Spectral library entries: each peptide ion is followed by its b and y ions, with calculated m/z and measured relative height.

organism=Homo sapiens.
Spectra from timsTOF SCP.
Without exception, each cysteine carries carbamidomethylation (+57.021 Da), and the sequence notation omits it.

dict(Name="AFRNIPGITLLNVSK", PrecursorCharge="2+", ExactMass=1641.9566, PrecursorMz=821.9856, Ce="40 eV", productMz=[219.1128, 234.1448, 447.2562, 489.2568, 560.3402, 602.3409, 673.4243, 699.3937, 756.4152, 774.4720, 869.4992, 1041.6302, 1196.7150], RelativeIntensity=[82, 99, 61, 49, 80, 69, 100, 78, 54, 39, 22, 62, 62], label=["b2", "y2", "y4", "b4", "y5", "b5", "y6", "b6", "b7", "y7", "b8", "y10", "b11"])

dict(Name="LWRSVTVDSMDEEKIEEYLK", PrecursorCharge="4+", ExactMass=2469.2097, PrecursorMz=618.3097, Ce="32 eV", productMz=[456.2718, 479.2613, 543.3038, 552.3028, 642.3722, 648.3219, 681.3454, 713.8422, 743.4199, 794.4294, 814.8716, 914.9297, 1295.6366], RelativeIntensity=[36, 71, 61, 54, 53, 19, 77, 19, 33, 39, 100, 33, 49], label=["b3", "b8^2", "b4", "y4", "b5", "y10^2", "y5", "y11^2", "b6", "y6", "y13^2", "y15^2", "y10"])

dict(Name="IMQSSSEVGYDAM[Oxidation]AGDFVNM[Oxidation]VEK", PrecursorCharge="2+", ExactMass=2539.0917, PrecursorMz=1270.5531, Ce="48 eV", productMz=[375.2238, 460.2224, 522.2592, 636.3021, 882.4390, 1054.4874, 1272.5599, 1678.7087], RelativeIntensity=[70, 91, 19, 99, 24, 100, 65, 53], label=["y3", "b4", "y4", "y5", "y7", "y9", "y11", "y15"])